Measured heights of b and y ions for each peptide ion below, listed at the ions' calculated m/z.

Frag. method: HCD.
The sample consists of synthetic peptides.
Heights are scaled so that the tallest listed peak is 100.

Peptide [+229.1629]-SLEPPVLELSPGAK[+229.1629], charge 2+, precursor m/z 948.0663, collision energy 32
• 317.20|12 "b1"
• 376.28|12 "y1"
• 430.29|17 "b2"
• 447.31|3 "y2"
• 504.33|2 "y3"
• 559.33|100 "b3"
• 601.39|55 "y4"
• 656.38|9 "b4"
• 668.91|46 "y11^2"
• 688.42|22 "y5"
• 801.50|11 "y6"
• 852.50|8 "b6"
• 930.55|8 "y7"
• 965.59|5 "b7"
• 1043.63|8 "y8"
• 1094.63|7 "b8"
• 1142.70|1 "y9"
• 1207.71|5 "b9"
• 1239.75|6 "y10"
• 1294.75|8 "b10"
• 1336.80|36 "y11"
• 1465.85|3 "y12"
• 1519.86|1 "b13"
• 1578.93|1 "y13"

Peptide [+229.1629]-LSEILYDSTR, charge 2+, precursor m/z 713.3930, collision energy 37
• 175.12|35 "y1"
• 276.17|6 "y2"
• 343.25|28 "b1"
• 363.20|100 "y3"
• 430.29|10 "b2"
• 478.23|6 "y4"
• 559.33|48 "b3"
• 641.29|7 "y5"
• 672.41|52 "b4"
• 754.37|10 "y6"
• 785.50|44 "b5"
• 867.46|15 "y7"
• 948.56|8 "b6"
• 996.50|6 "y8"
• 1063.59|35 "b7"
• 1083.53|32 "y9"
• 1150.62|4 "b8"

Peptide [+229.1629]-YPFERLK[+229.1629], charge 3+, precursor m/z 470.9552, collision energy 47
• 323.23|7 "y3^2"
• 376.28|43 "y1"
• 387.76|1 "y4^2"
• 393.23|100 "b1"
• 461.29|1 "y5^2"
• 461.75|2 "b5^2"
• 489.36|21 "y2"
• 490.29|6 "b2"
• 509.82|10 "y6^2"
• 637.35|8 "b3"
• 766.40|4 "b4"
• 1018.62|2 "y6"